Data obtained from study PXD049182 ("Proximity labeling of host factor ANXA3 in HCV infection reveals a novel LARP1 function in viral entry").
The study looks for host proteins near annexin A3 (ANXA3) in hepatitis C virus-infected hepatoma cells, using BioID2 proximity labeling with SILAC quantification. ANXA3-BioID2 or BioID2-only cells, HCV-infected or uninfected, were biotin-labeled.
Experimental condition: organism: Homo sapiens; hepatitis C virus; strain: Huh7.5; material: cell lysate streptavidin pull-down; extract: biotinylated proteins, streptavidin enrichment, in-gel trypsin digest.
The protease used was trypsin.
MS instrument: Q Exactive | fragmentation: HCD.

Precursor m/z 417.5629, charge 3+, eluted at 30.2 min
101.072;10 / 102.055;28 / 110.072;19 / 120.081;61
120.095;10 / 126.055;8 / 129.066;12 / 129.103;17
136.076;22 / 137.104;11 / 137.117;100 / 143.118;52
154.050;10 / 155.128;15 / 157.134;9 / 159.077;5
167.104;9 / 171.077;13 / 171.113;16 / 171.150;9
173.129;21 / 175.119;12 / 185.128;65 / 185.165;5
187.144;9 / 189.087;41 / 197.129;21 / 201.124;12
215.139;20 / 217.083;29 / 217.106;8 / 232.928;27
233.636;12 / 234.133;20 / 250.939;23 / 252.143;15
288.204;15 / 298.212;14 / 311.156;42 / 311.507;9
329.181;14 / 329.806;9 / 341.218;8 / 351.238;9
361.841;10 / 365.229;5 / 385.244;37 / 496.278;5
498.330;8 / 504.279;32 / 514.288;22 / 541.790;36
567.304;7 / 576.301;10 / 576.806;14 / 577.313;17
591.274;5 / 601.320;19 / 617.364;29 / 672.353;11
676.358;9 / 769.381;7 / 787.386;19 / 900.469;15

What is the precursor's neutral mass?
1249.667 Da, from (m/z − 1.00728) × 3.

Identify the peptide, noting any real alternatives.
VDK[Label:13C(6)15N(2)]LDASESLR[Label:13C(6)15N(4)]
Confidence: 99%

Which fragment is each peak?
102.055 -> immonium E | 167.104 -> b3-H2O++ | 185.128 -> y1 | 298.212 -> y2 | 385.244 -> y3 | 496.278 -> y4-H2O | 514.288 -> y4 | 567.304 -> y10-H2O++ | 576.301 -> y10++ | 576.806 -> y10++ M+1 | 601.320 -> y5 | 672.353 -> y6 | 769.381 -> y7-H2O | 787.386 -> y7 | 900.469 -> y8

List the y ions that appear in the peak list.
y1, y2, y3, y4, y5, y6, y7, y8 and y10.

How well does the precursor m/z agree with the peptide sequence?
Error in ppm: +2.9 (calculated m/z 417.5617).